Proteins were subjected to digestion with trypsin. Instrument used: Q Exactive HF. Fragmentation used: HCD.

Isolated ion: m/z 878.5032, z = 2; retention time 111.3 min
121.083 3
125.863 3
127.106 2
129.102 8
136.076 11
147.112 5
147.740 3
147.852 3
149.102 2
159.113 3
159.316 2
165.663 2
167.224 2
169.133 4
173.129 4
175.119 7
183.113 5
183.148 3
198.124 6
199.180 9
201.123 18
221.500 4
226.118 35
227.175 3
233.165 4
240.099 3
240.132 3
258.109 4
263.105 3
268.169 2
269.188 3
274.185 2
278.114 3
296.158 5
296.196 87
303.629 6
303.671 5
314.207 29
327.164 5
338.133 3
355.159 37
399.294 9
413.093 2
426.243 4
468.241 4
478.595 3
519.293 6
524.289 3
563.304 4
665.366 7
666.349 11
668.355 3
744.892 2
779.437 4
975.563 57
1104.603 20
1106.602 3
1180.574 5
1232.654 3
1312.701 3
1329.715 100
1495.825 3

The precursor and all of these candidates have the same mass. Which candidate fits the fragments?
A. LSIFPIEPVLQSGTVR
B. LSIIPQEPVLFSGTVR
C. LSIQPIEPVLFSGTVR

The answer is B, LSIIPQEPVLFSGTVR. Matches (b and y ions) = 5 for A, 12 for B and 9 for C.

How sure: 0.99
What each peak is: y(1) at 175.12 | y(2) at 274.19 | y(5) at 519.29 | y(6) at 666.35 | y(7) at 779.44 | y(9) at 975.56 | y(10) at 1104.60 | y(11) at 1232.65 | y(12) at 1329.72 | y(12)^2 at 665.37 | b(2) at 201.12 | b(3) at 314.21 | y(12)-NH3 at 1312.70 | b(2)-H2O at 183.11 | b(3)-H2O at 296.20 | a(2) at 173.13 | internal-PQ-CO at 198.12 | internal-II-CO at 199.18 | internal-PQ at 226.12 | internal-II at 227.18 | internal-QE-H2O at 240.10 | internal-QE at 258.11 | internal-PQE at 355.16 | internal-IPQE at 468.24